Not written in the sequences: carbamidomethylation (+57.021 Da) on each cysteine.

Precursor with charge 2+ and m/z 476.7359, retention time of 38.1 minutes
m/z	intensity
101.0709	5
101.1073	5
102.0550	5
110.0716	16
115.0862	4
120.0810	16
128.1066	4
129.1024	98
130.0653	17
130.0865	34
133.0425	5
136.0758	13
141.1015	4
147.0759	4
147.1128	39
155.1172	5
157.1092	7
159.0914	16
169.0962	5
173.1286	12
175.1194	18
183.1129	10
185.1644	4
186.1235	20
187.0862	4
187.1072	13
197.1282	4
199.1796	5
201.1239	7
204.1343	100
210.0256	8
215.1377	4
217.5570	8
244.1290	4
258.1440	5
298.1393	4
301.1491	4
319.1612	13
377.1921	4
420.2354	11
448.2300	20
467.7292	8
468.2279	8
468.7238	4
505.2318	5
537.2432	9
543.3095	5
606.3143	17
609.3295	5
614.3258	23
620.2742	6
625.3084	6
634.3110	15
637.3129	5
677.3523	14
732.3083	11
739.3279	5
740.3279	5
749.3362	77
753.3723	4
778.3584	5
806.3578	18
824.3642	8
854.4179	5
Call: RGYAWDGK [0.99]
Modified residues: none
Calculated monoisotopic mass: 951.4563 Da
Intensity explained: 65%
Backbone bonds with an ion: 5 of 7
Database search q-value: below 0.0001
From protein: Gamma-aminobutyric acid receptor subunit alpha-1 (GABRA1, P14867)
Protein's organism: Homo sapiens
Order taken from the database: R1-Y3
Fragment annotation: [(101.1073, "immonium K"), (129.1024, "y1-H2O"), (130.0865, "y1-NH3"), (136.0758, "immonium Y"), (147.1128, "y1"), (159.0914, "immonium W"), (186.1235, "y2-H2O"), (187.1072, "y2-NH3"), (204.1343, "y2"), (301.1491, "y3-H2O"), (319.1612, "y3"), (377.1921, "b3"), (420.2354, "a4"), (448.2300, "b4"), (467.7292, "precursor-H2O++"), (468.2279, "precursor-H2O++ isotope"), (606.3143, "a5"), (634.3110, "b5"), (732.3083, "b6-NH3"), (749.3362, "b6"), (778.3584, "y7-H2O"), (806.3578, "b7")]

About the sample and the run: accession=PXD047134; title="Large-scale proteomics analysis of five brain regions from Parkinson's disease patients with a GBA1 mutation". Origin (species): Homo sapiens. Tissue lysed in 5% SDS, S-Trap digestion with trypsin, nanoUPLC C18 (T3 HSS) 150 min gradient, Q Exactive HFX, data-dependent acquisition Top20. Experimental condition: material: brain tissue; clinical group: idiopathic Parkinson's disease. Proteins were cut into peptides with trypsin. Fragmentation by HCD.